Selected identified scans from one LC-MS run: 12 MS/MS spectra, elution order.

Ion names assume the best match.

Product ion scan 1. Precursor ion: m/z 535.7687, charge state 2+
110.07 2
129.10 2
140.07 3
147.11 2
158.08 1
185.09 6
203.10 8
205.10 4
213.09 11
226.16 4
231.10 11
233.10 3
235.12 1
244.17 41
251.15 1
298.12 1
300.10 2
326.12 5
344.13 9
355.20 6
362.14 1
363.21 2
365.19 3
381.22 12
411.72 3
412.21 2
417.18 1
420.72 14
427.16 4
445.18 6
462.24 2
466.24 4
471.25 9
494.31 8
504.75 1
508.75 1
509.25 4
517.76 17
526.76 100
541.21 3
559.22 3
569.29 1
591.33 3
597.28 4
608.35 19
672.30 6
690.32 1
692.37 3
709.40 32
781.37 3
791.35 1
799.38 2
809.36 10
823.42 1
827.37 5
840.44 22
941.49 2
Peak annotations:
147.11 y1 +K
244.17 y2 +P
381.22 y3 +H
494.31 y4 +L
608.35 y5 +N
709.40 y6 +T
355.20 y6²⁺
840.44 y7 +M
420.72 y7²⁺
941.49 y8 +T
471.25 y8²⁺
231.10 b2 +ET
362.14 b3 +M
690.32 b6 +TNL
827.37 b7 +H
129.10 y1-H2O
226.16 y2-H2O
363.21 y3-H2O
591.33 y5-NH3
692.37 y6-NH3
823.42 y7-NH3
411.72 y7-H2O²⁺
412.21 y7-NH3²⁺
462.24 y8-H2O²⁺
213.09 b2-H2O
344.13 b3-H2O
445.18 b4-H2O
559.22 b5-H2O
672.30 b6-H2O
809.36 b7-H2O
203.10 a2
799.38 a7
526.76 parent-H2O²⁺
205.10 internal TM-CO
233.10 internal TM
235.12 internal HP
251.15 internal LH
365.19 internal NLH
466.24 internal TNLH
110.07 imm(H)
Best candidate: ETMTNLHPK 99%

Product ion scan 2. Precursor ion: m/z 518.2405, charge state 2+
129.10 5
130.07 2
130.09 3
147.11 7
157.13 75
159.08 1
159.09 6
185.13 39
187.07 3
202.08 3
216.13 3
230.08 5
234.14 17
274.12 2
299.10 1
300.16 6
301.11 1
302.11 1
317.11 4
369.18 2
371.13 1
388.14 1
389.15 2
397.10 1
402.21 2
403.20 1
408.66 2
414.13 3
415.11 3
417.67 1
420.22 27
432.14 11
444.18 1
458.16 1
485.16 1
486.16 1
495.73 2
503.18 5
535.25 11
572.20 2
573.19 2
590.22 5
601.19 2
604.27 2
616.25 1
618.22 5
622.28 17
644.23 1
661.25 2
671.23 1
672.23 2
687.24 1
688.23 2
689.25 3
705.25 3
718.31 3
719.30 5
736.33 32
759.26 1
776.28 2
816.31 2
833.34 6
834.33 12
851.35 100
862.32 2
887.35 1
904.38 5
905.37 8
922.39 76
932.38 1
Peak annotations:
147.11 y1 +K
234.14 y2 +S
420.22 y3 +W
535.25 y4 +D
622.28 y5 +S
736.33 y6 +N
851.35 y7 +D
922.39 y8 +A
185.13 b2 +LA
300.16 b3 +D
616.25 b6 +NSD
129.10 y1-H2O
130.09 y1-NH3
216.13 y2-H2O
402.21 y3-H2O
403.20 y3-NH3
604.27 y5-H2O
718.31 y6-H2O
719.30 y6-NH3
833.34 y7-H2O
834.33 y7-NH3
417.67 y7-NH3²⁺
904.38 y8-H2O
905.37 y8-NH3
157.13 a2
159.08 internal AD-CO
187.07 internal AD
202.08 internal NS
230.08 internal DN
274.12 internal WS
299.10 internal DNS-H2O
301.11 internal ADN
302.11 internal DW
317.11 internal DNS
388.14 internal ADNS
389.15 internal SDW
432.14 internal DNSD
159.09 imm(W)
Best candidate: LADNSDWSK 99%

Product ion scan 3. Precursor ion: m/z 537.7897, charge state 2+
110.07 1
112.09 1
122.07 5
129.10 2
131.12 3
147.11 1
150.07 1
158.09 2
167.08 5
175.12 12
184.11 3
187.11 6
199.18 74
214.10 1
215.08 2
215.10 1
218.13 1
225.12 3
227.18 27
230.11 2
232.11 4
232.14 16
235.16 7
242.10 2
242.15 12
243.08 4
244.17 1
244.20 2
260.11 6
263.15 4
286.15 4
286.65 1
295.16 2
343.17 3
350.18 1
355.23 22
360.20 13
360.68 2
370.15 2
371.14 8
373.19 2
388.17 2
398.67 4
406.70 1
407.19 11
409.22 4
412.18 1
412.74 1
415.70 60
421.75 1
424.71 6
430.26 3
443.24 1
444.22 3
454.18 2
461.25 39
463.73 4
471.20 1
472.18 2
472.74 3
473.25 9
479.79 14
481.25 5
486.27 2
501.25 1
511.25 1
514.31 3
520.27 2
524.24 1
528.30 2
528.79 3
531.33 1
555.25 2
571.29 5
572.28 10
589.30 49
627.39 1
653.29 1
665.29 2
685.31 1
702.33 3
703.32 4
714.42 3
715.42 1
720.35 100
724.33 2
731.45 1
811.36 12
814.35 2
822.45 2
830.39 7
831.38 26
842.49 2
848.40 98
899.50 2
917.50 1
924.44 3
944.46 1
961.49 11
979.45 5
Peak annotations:
175.12 y1 +R
232.14 y2 +G
360.20 y3 +Q
461.25 y4 +T
589.30 y5 +Q
295.16 y5²⁺
720.35 y6 +M
360.68 y6²⁺
848.40 y7 +Q
424.71 y7²⁺
961.49 y8 +L
481.25 y8²⁺
227.18 b2 +LL
355.23 b3 +Q
486.27 b4 +M
158.09 y1-NH3
343.17 y3-NH3
443.24 y4-H2O
444.22 y4-NH3
571.29 y5-H2O
572.28 y5-NH3
286.15 y5-H2O²⁺
702.33 y6-H2O
703.32 y6-NH3
830.39 y7-H2O
831.38 y7-NH3
415.70 y7-H2O²⁺
944.46 y8-NH3
472.74 y8-NH3²⁺
199.18 a2
230.11 internal QT
232.11 internal QM-CO
242.15 internal LQ
260.11 internal QM
373.19 internal LQM
388.17 internal QMQ
501.25 internal LQMQ
112.09 imm(R-NH3)
Best candidate: LLQMQTQGR 99%

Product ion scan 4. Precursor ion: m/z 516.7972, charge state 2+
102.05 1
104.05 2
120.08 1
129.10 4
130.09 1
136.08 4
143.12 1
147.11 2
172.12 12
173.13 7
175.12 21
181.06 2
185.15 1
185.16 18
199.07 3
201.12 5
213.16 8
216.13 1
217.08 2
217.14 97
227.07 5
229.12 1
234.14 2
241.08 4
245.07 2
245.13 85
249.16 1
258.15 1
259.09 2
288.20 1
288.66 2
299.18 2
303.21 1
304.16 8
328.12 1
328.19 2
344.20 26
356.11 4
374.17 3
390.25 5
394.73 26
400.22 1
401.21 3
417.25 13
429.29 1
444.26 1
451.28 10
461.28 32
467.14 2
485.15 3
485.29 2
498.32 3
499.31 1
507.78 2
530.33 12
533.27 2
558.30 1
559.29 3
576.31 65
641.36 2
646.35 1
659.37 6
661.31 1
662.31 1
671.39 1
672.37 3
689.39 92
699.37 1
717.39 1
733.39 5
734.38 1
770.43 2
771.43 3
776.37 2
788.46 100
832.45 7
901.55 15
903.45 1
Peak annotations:
175.12 y1 +R
303.21 y2 +K
390.25 y3 +S
461.28 y4 +A
576.31 y5 +D
288.66 y5²⁺
689.39 y6 +I
788.46 y7 +V
394.73 y7²⁺
901.55 y8 +L
451.28 y8²⁺
245.13 b2 +ML
344.20 b3 +V
444.26 y4-NH3
558.30 y5-H2O
559.29 y5-NH3
671.39 y6-H2O
672.37 y6-NH3
771.43 y7-NH3
217.14 a2
185.16 internal LV-CO
201.12 internal ID-CO
213.16 internal LV
216.13 internal SK
229.12 internal ID
328.19 internal VID
104.05 imm(M)
Best candidate: MLVIDASKR 99%

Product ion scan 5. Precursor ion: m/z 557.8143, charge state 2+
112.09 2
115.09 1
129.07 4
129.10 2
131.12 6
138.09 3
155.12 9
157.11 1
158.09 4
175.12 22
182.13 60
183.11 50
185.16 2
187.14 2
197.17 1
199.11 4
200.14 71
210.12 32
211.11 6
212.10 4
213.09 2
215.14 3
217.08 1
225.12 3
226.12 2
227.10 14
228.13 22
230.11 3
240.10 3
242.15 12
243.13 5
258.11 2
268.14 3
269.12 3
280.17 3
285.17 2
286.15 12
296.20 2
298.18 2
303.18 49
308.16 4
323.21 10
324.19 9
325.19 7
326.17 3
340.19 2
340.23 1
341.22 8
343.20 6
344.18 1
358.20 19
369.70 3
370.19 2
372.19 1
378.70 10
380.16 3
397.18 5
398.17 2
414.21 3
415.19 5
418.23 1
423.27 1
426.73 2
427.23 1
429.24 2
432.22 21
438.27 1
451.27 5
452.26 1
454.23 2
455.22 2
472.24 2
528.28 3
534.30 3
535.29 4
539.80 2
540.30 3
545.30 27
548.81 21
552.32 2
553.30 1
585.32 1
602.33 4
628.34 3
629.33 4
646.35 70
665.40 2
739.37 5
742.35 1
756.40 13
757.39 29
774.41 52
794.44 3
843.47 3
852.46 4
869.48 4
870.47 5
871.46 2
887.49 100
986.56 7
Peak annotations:
175.12 y1 +R
303.18 y2 +Q
432.22 y3 +E
545.30 y4 +L
646.35 y5 +T
774.41 y6 +Q
887.49 y7 +L
986.56 y8 +V
228.13 b2 +QV
341.22 b3 +L
157.11 y1-H2O
158.09 y1-NH3
285.17 y2-H2O
286.15 y2-NH3
414.21 y3-H2O
415.19 y3-NH3
528.28 y4-NH3
628.34 y5-H2O
629.33 y5-NH3
756.40 y6-H2O
757.39 y6-NH3
378.70 y6-H2O²⁺
869.48 y7-H2O
870.47 y7-NH3
210.12 b2-H2O
211.11 b2-NH3
323.21 b3-H2O
324.19 b3-NH3
451.27 b4-H2O
553.30 b5-NH3
665.40 b6-H2O
794.44 b7-H2O
200.14 a2
548.81 parent-H2O²⁺
187.14 internal TL-CO
212.10 internal QT-H2O
215.14 internal TL
225.12 internal LE-H2O
230.11 internal QT
240.10 internal EQ-H2O
242.15 internal LQ
243.13 internal LE
258.11 internal EQ
325.19 internal LQT-H2O
326.17 internal TLE-H2O
343.20 internal LQT
344.18 internal TLE
472.24 internal QTLE
112.09 imm(R-NH3)
Best candidate: QVLQTLEQR 99%

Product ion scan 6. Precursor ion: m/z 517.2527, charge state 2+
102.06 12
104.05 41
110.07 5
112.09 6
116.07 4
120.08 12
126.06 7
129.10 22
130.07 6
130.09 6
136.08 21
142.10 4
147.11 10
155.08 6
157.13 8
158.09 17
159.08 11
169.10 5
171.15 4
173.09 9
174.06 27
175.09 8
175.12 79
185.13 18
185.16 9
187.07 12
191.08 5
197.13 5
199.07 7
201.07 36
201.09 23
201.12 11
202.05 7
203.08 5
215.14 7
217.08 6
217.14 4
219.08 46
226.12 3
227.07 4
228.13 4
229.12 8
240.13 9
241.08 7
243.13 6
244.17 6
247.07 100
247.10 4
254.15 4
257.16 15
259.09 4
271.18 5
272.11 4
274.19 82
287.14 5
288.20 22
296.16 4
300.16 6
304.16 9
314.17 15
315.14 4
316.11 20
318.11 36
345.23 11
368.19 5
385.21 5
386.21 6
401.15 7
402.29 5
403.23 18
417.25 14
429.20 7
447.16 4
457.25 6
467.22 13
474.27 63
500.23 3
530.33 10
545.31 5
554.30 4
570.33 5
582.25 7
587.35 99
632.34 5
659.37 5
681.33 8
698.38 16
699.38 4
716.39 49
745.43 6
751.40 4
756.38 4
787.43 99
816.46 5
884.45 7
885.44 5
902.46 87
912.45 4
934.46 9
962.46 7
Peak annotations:
175.12 y1 +R
274.19 y2 +V
403.23 y3 +E
474.27 y4 +A
587.35 y5 +L
716.39 y6 +E
787.43 y7 +A
902.46 y8 +D
247.07 b2 +MD
318.11 b3 +A
447.16 b4 +E
158.09 y1-NH3
257.16 y2-NH3
386.21 y3-NH3
457.25 y4-NH3
570.33 y5-NH3
698.38 y6-H2O
884.45 y8-H2O
885.44 y8-NH3
219.08 a2
157.13 internal LA-CO
159.08 internal DA-CO
173.09 internal AE-CO
185.13 internal LA
187.07 internal DA
201.09 internal AE
201.12 internal EV-CO
215.14 internal EL-CO
229.12 internal EV
243.13 internal EL
296.16 internal AEL-H2O
300.16 internal AEV
314.17 internal AEL
316.11 internal DAE
429.20 internal DAEL
102.06 imm(E)
104.05 imm(M)
112.09 imm(R-NH3)
Best candidate: MDAELAEVR 99%

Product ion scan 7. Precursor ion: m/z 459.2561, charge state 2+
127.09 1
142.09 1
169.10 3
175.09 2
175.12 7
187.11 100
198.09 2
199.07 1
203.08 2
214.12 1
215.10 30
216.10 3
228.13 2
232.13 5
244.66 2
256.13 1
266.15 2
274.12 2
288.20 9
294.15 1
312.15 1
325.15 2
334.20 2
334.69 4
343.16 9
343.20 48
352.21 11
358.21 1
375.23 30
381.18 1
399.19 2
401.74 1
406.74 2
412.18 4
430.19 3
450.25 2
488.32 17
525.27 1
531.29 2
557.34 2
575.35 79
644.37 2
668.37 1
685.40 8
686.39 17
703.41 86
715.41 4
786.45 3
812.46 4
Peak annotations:
175.12 y1 +R
288.20 y2 +L
375.23 y3 +S
488.32 y4 +L
244.66 y4²⁺
575.35 y5 +S
703.41 y6 +Q
352.21 y6²⁺
401.74 y7²⁺ +V
215.10 b2 +DV
343.16 b3 +Q
430.19 b4 +S
358.21 y3-NH3
557.34 y5-H2O
685.40 y6-H2O
686.39 y6-NH3
343.20 y6-H2O²⁺
325.15 b3-H2O
412.18 b4-H2O
525.27 b5-H2O
187.11 a2
450.25 parent-H2O²⁺
198.09 internal QS-H2O
216.10 internal QS
228.13 internal VQ
Best candidate: DVQSLSLR 99%

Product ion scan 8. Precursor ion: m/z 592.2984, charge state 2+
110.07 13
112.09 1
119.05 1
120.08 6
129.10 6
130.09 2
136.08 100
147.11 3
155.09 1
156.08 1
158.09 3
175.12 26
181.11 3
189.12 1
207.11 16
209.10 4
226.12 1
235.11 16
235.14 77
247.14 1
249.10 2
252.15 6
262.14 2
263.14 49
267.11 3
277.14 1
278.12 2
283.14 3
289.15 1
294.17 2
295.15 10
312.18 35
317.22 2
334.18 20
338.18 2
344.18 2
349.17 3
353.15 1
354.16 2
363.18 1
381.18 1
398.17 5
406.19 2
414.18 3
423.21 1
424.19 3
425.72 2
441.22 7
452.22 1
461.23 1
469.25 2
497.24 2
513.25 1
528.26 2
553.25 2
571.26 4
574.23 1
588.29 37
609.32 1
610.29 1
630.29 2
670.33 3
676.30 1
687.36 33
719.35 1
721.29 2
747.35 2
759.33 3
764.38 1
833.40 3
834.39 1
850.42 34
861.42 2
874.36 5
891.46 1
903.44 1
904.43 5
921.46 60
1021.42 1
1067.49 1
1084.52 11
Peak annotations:
175.12 y1 +R
312.18 y2 +H
441.22 y3 +E
588.29 y4 +F
687.36 y5 +V
344.18 y5²⁺
850.42 y6 +Y
425.72 y6²⁺
921.46 y7 +A
461.23 y7²⁺
1084.52 y8 +Y
263.14 b2 +VY
334.18 b3 +A
497.24 b4 +Y
158.09 y1-NH3
294.17 y2-H2O
295.15 y2-NH3
423.21 y3-H2O
424.19 y3-NH3
571.26 y4-NH3
670.33 y5-NH3
833.40 y6-NH3
904.43 y7-NH3
1067.49 y8-NH3
235.14 a2
207.11 internal YA-CO
235.11 internal YA
247.14 internal VF
249.10 internal EH-H2O
267.11 internal EH
398.17 internal YAY
414.18 internal FEH
513.25 internal VFEH
110.07 imm(H)
112.09 imm(R-NH3)
120.08 imm(F)
136.08 imm(Y)
Best candidate: VYAYVFEHR 99%

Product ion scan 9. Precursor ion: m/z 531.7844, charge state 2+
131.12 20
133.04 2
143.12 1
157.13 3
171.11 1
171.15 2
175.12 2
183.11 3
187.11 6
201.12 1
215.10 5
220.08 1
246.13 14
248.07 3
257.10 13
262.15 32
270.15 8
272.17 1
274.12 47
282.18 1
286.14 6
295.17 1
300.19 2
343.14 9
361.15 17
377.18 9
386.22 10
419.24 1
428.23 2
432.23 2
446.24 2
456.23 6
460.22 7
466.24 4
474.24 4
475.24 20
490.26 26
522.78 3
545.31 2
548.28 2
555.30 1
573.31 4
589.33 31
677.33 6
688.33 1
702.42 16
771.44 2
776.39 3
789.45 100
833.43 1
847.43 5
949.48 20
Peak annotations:
175.12 y1 +R
262.15 y2 +S
377.18 y3 +D
490.26 y4 +I
589.33 y5 +V
295.17 y5²⁺
702.42 y6 +L
789.45 y7 +S
949.48 y8 +C[Carbamidomethyl]
475.24 y8²⁺
274.12 b2 +IC[Carbamidomethyl]
361.15 b3 +S
474.24 b4 +L
573.31 b5 +V
771.44 y7-H2O
386.22 y7-H2O²⁺
466.24 y8-H2O²⁺
343.14 b3-H2O
456.23 b4-H2O
555.30 b5-H2O
246.13 a2
446.24 a4
545.31 a5
522.78 parent-H2O²⁺
183.11 internal SL-H2O
201.12 internal SL
220.08 internal C[Carbamidomethyl]S-CO
248.07 internal C[Carbamidomethyl]S
282.18 internal SLV-H2O
300.19 internal SLV
460.22 internal C[Carbamidomethyl]SLV
133.04 imm(C(cam))
Best candidate: IC[Carbamidomethyl]SLVIDSR 99%

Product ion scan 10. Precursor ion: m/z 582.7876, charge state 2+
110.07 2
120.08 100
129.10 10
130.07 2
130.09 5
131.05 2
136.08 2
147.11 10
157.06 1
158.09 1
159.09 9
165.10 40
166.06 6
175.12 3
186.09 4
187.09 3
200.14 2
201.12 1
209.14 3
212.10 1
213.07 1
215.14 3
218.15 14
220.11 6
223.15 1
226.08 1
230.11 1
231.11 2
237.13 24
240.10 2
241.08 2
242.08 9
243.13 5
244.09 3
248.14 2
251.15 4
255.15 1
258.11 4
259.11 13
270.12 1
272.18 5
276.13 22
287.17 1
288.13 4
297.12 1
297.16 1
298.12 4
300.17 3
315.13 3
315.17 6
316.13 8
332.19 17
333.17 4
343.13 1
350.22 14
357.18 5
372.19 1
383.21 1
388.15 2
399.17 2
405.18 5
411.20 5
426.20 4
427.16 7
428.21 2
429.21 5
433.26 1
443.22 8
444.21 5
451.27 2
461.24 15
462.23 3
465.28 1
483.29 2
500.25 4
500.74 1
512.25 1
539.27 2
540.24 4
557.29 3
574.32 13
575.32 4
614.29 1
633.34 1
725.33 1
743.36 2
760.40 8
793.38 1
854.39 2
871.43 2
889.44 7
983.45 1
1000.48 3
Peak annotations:
147.11 y1 +K
218.15 y2 +A
332.19 y3 +N
461.24 y4 +E
574.32 y5 +L
760.40 y6 +W
889.44 y7 +E
276.13 b2 +FQ
405.18 b3 +E
129.10 y1-H2O
130.09 y1-NH3
200.14 y2-H2O
201.12 y2-NH3
315.17 y3-NH3
443.22 y4-H2O
444.21 y4-NH3
557.29 y5-NH3
372.19 y6-NH3²⁺
871.43 y7-H2O
1000.48 y8-NH3
500.25 y8-H2O²⁺
500.74 y8-NH3²⁺
259.11 b2-NH3
388.15 b3-NH3
248.14 a2
215.14 internal LE-CO
226.08 internal EN-H2O
230.11 internal QE-CO
240.10 internal QE-H2O
243.13 internal LE
244.09 internal EN
258.11 internal QE
272.18 internal WL-CO
288.13 internal EW-CO
297.12 internal ENA-H2O
298.12 internal EW-H2O
300.17 internal WL
315.13 internal ENA
316.13 internal EW
357.18 internal LEN
411.20 internal EWL-H2O
428.21 internal LENA
429.21 internal EWL
120.08 imm(F)
159.09 imm(W)
Best candidate: FQEWLENAK 99%

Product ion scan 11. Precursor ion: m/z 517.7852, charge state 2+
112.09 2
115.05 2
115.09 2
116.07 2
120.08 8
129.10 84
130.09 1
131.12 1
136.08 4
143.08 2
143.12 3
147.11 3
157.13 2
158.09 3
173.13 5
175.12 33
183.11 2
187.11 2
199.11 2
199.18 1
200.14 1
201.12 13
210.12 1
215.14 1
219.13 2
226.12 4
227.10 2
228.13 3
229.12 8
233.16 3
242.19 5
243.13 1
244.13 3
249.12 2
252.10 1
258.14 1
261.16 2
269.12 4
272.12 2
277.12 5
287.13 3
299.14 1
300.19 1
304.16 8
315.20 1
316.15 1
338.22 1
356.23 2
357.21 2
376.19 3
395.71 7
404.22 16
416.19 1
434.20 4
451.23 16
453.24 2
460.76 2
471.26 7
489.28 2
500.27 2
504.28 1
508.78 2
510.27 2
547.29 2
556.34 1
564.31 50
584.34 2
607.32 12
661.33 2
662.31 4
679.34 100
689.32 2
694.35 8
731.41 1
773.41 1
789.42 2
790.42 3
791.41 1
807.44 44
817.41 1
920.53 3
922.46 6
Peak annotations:
175.12 y1 +R
304.16 y2 +E
451.23 y3 +F
564.31 y4 +L
679.34 y5 +D
807.44 y6 +K
404.22 y6²⁺
920.53 y7 +L
460.76 y7²⁺
489.28 y8²⁺ +G
115.05 b2 +GG
228.13 b3 +L
356.23 b4 +K
471.26 b5 +D
584.34 b6 +L
731.41 b7 +F
158.09 y1-NH3
287.13 y2-NH3
434.20 y3-NH3
547.29 y4-NH3
661.33 y5-H2O
662.31 y5-NH3
789.42 y6-H2O
395.71 y6-NH3²⁺
210.12 b3-H2O
338.22 b4-H2O
453.24 b5-H2O
200.14 a3
556.34 a6
508.78 parent-H2O²⁺
233.16 internal LF-CO
242.19 internal LK
244.13 internal KD
249.12 internal FE-CO
261.16 internal LF
277.12 internal FE
357.21 internal LKD
376.19 internal DLF
504.28 internal KDLF
112.09 imm(R-NH3)
120.08 imm(F)
Best candidate: GGLKDLFER 99%
Another precursor seems to contribute: IDISPSTFR, 2+, precursor 518.28. Ions: b2 229.12, y4 510.27, y5 607.32, y6 694.35, y8 922.46

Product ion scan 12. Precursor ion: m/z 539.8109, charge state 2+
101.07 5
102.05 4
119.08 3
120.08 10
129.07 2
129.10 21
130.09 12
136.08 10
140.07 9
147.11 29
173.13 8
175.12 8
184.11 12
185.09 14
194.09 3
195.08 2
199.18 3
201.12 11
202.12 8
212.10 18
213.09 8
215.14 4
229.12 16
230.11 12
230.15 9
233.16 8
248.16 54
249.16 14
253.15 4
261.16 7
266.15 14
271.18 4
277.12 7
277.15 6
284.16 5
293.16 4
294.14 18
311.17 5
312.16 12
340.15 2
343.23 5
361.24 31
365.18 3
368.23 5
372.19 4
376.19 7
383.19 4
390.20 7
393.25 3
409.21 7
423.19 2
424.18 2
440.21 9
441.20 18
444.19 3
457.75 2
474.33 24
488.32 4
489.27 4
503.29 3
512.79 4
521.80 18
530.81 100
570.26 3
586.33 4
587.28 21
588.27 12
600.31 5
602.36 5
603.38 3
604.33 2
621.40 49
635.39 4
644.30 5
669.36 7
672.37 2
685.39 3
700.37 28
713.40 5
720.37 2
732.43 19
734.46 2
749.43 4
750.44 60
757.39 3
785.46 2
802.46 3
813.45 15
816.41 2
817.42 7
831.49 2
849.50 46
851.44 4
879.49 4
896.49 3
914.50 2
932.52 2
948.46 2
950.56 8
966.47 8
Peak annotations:
147.11 y1 +K
248.16 y2 +T
361.24 y3 +L
474.33 y4 +L
621.40 y5 +F
750.44 y6 +E
849.50 y7 +V
950.56 y8 +T
230.11 b2 +QT
129.10 y1-H2O
130.09 y1-NH3
230.15 y2-H2O
343.23 y3-H2O
603.38 y5-H2O
732.43 y6-H2O
831.49 y7-H2O
212.10 b2-H2O
213.09 b2-NH3
311.17 b3-H2O
312.16 b3-NH3
440.21 b4-H2O
441.20 b4-NH3
587.28 b5-H2O
588.27 b5-NH3
700.37 b6-H2O
813.45 b7-H2O
914.50 b8-H2O
101.07 a1
202.12 a2
530.81 parent-H2O²⁺
173.13 internal TV-CO
201.12 internal TV
215.14 internal LT
229.12 internal VE
233.16 internal FL-CO
261.16 internal FL
277.12 internal EF
372.19 internal EFL-H2O
376.19 internal VEF
390.20 internal EFL
489.27 internal VEFL
503.29 internal EFLL
102.05 imm(E)
120.08 imm(F)
Best candidate: QTVEFLLTK 99%

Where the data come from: Sample conditions: run type: standard. Fragmentation | HCD. The peptides are synthetic standards.